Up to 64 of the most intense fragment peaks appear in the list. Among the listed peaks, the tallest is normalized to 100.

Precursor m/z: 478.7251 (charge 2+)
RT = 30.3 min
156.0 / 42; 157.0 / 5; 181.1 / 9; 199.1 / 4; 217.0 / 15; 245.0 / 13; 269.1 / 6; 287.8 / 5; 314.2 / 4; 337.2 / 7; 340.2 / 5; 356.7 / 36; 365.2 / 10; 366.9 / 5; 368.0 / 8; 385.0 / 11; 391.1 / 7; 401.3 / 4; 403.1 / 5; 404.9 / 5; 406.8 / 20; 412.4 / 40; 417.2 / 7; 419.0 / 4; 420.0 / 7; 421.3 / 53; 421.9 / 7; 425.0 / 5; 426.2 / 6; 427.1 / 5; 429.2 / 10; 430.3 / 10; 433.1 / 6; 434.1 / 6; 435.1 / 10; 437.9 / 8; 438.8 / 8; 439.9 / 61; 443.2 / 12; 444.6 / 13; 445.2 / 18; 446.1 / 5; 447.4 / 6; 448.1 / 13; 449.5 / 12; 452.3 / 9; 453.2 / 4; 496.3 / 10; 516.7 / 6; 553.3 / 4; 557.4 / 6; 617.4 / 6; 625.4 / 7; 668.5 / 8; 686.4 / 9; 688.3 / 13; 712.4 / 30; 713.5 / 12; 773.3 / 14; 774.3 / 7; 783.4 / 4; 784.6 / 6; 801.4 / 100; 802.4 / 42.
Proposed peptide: DESERAIH (prob. 0.99)
Molecular formula: C38H61N13O16 | Monoisotopic mass: 955.4359 Da | Mass error: -0.3 ppm | Cleavages seen: 7 of 7 | From protein: Probable T-complex protein 1 subunit beta (cct2, Q10147) | Protein positions: 380-387 | Organism: Schizosaccharomyces pombe | Residues whose order the peaks leave open: none
Ions assigned:
m/z 156.0: y1+
m/z 269.1: y2+
m/z 340.2: y3+
m/z 496.3: y4+
m/z 625.4: y5+
m/z 712.4: y6+
m/z 356.7: y6++
m/z 421.3: y7++
m/z 245.0: b2+
m/z 617.4: b5+
m/z 688.3: b6+
m/z 801.4: b7+
m/z 314.2: b3-H2O+
m/z 443.2: b4-H2O+
m/z 783.4: b7-H2O+
m/z 217.0: a2+
m/z 773.3: a7+
m/z 713.5: y6+ isotope
m/z 802.4: b7+ isotope

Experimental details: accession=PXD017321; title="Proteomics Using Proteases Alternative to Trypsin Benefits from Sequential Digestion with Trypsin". The origin of the sample is Schizosaccharomyces pombe OY26. Sample details: strain: oy26; material: whole cell lysate; extract: in-gel digest with AspN. The peptides result from digestion with Asp-N. Setup: LTQ Orbitrap Elite, CID. Expect fragment mass errors of up to 0.5 m/z.